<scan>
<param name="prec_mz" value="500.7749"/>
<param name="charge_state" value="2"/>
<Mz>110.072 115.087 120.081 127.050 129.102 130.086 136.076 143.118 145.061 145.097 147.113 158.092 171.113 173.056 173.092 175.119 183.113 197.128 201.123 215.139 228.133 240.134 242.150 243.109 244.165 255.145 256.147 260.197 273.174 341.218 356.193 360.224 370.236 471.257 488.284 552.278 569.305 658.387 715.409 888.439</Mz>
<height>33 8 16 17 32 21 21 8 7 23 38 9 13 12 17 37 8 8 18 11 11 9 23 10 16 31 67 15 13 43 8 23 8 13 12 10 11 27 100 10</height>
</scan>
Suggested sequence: GDIGGLQNVK (99%)
Modifications: none; Elemental formula: C42H73N13O15; Neutral mass: 999.535 Da
Ion assignments: y1 +K = 147.11, y3 +NV = 360.22, y4 +Q = 488.28, y6 +GL = 658.39, y7 +G = 715.41, b2 +GD = 173.06, y1-H2O = 129.10, y1-NH3 = 130.09, y4-NH3 = 471.26, a2 = 145.06, IGG internal = 228.13, IGGL internal = 341.22, LQN internal = 356.19

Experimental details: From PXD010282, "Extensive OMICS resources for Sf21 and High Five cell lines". The study covers Spodoptera frugiperda and Trichoplusia ni. The digesting enzyme was trypsin. Charge deconvolution was applied to those fragments whose charge was readable.